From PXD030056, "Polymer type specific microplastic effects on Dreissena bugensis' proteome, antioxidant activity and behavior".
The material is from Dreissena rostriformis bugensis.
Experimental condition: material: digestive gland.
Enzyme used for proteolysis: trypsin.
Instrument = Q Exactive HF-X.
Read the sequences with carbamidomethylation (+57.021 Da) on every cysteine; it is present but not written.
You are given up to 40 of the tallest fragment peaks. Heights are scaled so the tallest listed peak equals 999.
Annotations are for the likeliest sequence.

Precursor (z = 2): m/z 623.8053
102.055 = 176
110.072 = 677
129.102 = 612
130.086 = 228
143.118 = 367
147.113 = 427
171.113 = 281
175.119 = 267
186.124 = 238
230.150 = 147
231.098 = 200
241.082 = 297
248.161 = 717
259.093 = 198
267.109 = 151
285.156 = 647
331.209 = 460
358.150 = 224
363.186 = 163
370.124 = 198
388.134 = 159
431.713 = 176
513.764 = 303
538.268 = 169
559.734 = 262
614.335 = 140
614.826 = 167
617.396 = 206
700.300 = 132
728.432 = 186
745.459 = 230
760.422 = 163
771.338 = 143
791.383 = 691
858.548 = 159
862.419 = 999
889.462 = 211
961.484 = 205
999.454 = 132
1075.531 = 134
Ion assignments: 102.055 (E immonium), 110.072 (H immonium), 129.102 (y(1)-H2O), 130.086 (y(1)-NH3), 147.113 (y(1)), 230.150 (y(2)-H2O), 248.161 (y(2)), 285.156 (internal NVA), 358.150 (b(3)), 363.186 (y(3)), 513.764 (y(9)++), 700.300 (b(6)), 760.422 (y(7)), 771.338 (b(7)), 889.462 (y(8)), 999.454 (b(9))
Top hit: YGHENVALDTK, 0.99
Mods: none
Chemical formula: C54H83N15O19
Calculated mass: 1245.5990 Da
Explained intensity: 44%
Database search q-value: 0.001
From protein: EF-hand domain-containing protein (DPMN_065614, A0A9D3YXI5)
Precursor neutral mass: 1245.596 Da